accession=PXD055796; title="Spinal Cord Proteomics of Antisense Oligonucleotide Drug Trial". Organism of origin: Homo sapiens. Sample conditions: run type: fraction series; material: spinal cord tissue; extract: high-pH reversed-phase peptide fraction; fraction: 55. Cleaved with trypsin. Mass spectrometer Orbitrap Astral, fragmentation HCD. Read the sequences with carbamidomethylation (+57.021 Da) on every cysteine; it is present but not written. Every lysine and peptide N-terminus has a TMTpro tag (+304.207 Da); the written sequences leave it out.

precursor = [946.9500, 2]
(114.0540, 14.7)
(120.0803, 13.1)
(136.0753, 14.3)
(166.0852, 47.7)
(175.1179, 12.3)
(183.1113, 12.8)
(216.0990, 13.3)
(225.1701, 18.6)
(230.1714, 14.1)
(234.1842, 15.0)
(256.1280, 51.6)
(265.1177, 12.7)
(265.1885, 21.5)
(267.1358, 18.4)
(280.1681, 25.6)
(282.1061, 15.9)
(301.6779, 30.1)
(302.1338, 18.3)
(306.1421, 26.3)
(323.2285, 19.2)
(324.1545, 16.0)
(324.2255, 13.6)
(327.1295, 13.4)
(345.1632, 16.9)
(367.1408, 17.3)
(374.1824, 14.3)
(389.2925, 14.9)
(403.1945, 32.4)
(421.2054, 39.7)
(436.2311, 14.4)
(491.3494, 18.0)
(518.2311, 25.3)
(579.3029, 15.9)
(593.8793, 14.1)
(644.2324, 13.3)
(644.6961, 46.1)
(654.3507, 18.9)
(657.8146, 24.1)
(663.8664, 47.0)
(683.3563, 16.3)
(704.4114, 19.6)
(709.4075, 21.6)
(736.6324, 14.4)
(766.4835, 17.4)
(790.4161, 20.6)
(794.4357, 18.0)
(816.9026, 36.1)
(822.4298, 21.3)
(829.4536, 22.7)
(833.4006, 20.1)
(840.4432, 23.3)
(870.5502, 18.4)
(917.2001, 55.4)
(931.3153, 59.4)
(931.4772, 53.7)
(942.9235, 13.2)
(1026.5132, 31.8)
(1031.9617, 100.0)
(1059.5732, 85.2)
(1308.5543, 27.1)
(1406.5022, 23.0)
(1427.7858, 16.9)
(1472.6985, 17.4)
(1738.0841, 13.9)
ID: DFSSVEGVSMEPGTF
Probability correct: 0.99
Modified residues: only the fixed ones
Cleavages seen: 7 of 14
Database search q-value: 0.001
Protein: Collagen alpha-1(XIV) chain (COL14A1, Q05707)
Residues whose order the peaks leave open: D1-S3, S4-V5, E6-G7, V8-E11
Peak labels: 120.0803 = imm F, 166.0852 = y1, 256.1280 = int(PGT), 267.1358 = y2, 306.1421 = y3-18, 324.1545 = y3, 403.1945 = y4-18, 421.2054 = y4, 654.3507 = b3, 822.4298 = b5-18, 840.4432 = b5, 1026.5132 = b7, 1308.5543 = y13-18, 1472.6985 = b11